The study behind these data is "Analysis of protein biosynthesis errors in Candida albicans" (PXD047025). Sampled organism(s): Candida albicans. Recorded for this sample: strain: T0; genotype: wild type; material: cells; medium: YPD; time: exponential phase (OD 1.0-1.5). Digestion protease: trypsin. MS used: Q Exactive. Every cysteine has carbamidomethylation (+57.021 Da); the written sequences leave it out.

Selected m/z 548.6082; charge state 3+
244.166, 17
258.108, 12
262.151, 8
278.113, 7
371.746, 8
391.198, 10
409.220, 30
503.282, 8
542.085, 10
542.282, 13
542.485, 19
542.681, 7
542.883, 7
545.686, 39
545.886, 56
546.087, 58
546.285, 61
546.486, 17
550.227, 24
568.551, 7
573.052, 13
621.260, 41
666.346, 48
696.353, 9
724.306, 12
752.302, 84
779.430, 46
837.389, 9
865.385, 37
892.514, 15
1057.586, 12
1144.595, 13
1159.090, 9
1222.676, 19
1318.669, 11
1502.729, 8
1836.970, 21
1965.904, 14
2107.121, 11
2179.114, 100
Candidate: RYDDAMIIYNIEK
Assignment confidence: secure
Modifications: none
Elemental formula: C73H114N18O23S
Cleavages seen: 6 of 12
Protein: Transcriptional regulator HMO1 (HMO1, Q59PR9)
Protein positions: 144-156
Residues the ladder does not order: R1-D4, N10-K13
Marked peaks: 752.30: b6+; 666.35: y5+; 779.43: y6+; 621.26: b5+; 865.39: b7+; 550.23: b4+; 892.51: y7+; 724.31: a6+; 391.20: int IYN; 837.39: a7+; 503.28: y4+